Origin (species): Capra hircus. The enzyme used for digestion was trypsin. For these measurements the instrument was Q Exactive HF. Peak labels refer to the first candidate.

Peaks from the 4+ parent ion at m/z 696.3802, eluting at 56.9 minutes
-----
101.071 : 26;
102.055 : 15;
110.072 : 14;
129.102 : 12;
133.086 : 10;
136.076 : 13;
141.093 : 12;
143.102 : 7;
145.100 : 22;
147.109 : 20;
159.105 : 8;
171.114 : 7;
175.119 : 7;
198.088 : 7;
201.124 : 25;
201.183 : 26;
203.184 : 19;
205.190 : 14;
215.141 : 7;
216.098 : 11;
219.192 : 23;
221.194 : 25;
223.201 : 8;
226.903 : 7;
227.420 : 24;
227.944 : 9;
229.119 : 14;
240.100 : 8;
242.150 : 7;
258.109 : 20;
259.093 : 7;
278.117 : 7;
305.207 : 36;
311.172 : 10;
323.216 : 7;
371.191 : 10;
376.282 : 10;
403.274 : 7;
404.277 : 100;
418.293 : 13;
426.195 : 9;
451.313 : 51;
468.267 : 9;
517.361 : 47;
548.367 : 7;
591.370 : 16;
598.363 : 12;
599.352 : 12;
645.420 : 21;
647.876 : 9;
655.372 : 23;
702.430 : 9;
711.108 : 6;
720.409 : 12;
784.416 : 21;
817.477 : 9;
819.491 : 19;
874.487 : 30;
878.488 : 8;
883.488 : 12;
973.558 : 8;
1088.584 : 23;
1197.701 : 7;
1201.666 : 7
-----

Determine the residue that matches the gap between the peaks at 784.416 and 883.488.
The observed gap, 99.072, agrees with the residue mass of valine (V), 99.068.

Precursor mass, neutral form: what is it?
Computed: 2781.492 Da. Method: (m/z − 1.00728) × 4.

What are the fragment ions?
101.07: Q immonium
102.06: E immonium
371.19: internal LQE
376.28: a1
404.28: b1
451.31: y1
517.36: b2
591.37: y3-CH4SO
645.42: b3
655.37: y3
784.42: y4
817.48: b5
874.49: b6
883.49: y5
973.56: b7
1088.58: b8
1201.67: b9

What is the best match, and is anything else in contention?
  (+304.21)-VIQGDGVDINTLQEIVEGM(+15.99)K(+304.21) (prob. 0.99)

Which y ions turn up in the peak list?
y1, y3, y4 and y5.